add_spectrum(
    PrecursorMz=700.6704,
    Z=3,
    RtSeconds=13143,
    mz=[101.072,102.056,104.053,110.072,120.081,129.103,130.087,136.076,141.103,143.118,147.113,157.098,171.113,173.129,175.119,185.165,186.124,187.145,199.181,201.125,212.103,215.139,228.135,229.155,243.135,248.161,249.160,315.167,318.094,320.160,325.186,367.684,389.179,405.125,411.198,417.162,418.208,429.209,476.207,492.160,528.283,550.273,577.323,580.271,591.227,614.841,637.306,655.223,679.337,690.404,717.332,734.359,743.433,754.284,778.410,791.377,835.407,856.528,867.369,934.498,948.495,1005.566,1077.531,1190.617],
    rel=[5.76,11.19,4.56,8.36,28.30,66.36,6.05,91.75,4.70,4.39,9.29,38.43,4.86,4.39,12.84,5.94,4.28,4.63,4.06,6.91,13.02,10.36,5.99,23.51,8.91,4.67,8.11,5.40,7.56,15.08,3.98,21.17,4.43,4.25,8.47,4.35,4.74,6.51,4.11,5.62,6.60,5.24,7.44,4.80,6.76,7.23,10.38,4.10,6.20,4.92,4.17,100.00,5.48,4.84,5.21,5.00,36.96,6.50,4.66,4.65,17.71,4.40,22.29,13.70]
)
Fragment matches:
102.056,imm(E)
120.081,imm(F)
129.103,a1
136.076,imm(Y)
157.098,b1
175.119,y1
187.145,int(LT-CO)
215.139,int(LT)
243.135,int(IE)
318.094,int(SDD)
320.160,b2
367.684,y6 2+
389.179,b3-H2O
405.125,int(SSDD)
417.162,int(SDDV)
418.208,y7 2+
550.273,y4
637.306,y5
717.332,y6-NH3
734.359,y6
835.407,y7
948.495,y8
1077.531,y9
1190.617,y10
Peptide call: [Carbamyl]-LYSSSDDVIELTPSNFNR - 99%
Share of listed intensity explained: 68%
From protein: Protein disulfide-isomerase A6 (PDIA6, Q15084)
Precursor neutral mass: 2098.989 Da

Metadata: Sample: Homo sapiens. Recorded for this sample: material: cell line; strain: IGROV1. Dissociation method: HCD.